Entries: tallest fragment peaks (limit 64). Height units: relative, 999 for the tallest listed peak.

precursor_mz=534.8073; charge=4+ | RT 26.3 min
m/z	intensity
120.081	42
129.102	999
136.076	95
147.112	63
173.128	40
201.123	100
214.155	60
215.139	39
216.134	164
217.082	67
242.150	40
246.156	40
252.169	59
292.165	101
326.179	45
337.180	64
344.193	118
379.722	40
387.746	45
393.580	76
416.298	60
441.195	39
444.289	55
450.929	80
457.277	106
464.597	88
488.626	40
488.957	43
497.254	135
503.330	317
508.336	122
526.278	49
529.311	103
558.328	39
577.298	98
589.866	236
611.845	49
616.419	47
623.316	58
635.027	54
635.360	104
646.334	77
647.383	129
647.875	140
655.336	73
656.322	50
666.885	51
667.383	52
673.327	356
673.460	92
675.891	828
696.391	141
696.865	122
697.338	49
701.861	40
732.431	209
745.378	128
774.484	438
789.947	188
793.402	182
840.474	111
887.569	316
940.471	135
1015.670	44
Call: SKQLTDIGDYKITGLSIRK (almost certain, 99%)
Mods: none | Chemical formula: C94H162N26O30 | Error: +2.4 ppm | Backbone bonds with an ion: 15 of 18 | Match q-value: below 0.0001 | Protein match: DUF4340 domain-containing protein (Amuc_0006, B2UL64) | Location: 364-382 | Species: Akkermansia muciniphila | Precursor neutral mass: 2135.200 Da
Fragment matches: 129.102 is y(1)-18, 136.076 is immonium Y, 147.112 is y(1), 173.128 is int LS-28, 201.123 is int LS, 214.155 is int QL-28, 215.139 is int LT, 216.134 is b(2), 217.082 is int TD, 242.150 is int QL, 252.169 is y(4)^2, 292.165 is int YK, 326.179 is b(3)-18, 337.180 is b(6)^2, 344.193 is b(3), 387.746 is y(7)^2, 393.580 is y(10)^3, 416.298 is y(3), 444.289 is y(8)^2, 450.929 is y(12)^3, 457.277 is b(4), 488.626 is y(13)^3, 488.957 is y(13)^3 13C, 503.330 is y(4), 508.336 is y(9)^2, 558.328 is b(5), 589.866 is y(10)^2, 616.419 is y(5), 647.383 is y(11)^2, 655.336 is b(6)-18, 656.322 is b(6)-17, 666.885 is y(12)-18^2, 667.383 is y(12)-17^2, 675.891 is y(12)^2, 732.431 is y(13)^2, 774.484 is y(7), 789.947 is y(14)^2, 840.474 is y(15)^2, 887.569 is y(8), 940.471 is b(9)-18, 1015.670 is y(9)

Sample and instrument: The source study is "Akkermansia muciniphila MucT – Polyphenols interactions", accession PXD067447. Species of origin: Akkermansia muciniphila ATCC BAA-835. Recorded for this sample: strain: MucT (ATCC BAA-835); material: cells; medium: basal medium; treatment: vehicle control; time: 12 h. Proteins were cut into peptides with trypsin. MS/MS on Orbitrap Exploris 480, fragmentation by HCD.